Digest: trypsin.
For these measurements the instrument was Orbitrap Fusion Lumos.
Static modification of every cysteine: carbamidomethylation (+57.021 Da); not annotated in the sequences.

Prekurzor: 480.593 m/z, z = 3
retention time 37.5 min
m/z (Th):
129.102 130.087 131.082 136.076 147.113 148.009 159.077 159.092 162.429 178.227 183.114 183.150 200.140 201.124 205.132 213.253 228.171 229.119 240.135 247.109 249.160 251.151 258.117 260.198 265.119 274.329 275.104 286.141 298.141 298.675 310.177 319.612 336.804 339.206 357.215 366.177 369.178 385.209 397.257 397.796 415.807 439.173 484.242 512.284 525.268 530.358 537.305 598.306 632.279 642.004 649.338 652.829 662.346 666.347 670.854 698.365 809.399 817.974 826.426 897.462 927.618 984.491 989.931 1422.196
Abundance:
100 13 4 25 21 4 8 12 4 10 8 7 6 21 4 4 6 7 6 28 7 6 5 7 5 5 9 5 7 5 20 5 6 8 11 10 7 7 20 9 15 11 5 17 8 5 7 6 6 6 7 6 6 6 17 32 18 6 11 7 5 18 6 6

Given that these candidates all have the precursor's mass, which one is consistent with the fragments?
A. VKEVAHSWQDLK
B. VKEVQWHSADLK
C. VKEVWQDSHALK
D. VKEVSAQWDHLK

D, i.e. VKEVSAQWDHLK. Compare the matched b and y ions: 6 for A, 6 for B, 6 for C and 11 for D.

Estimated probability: 99%
Ions assigned: 147.11 (y1), 260.20 (y2), 397.26 (y3), 512.28 (y4), 698.37 (y5), 826.43 (y6), 897.46 (y7), 984.49 (y8), 670.85 (y11++), 228.17 (b2), 357.22 (b3), 129.10 (y1-H2O), 130.09 (y1-NH3), 809.40 (y6-NH3), 484.24 (y8-NH3++), 662.35 (y11-NH3++), 339.21 (b3-H2O), 298.68 (b6-H2O++), 366.18 (int(DHL)), 439.17 (int(WDH)), 159.09 (imm W)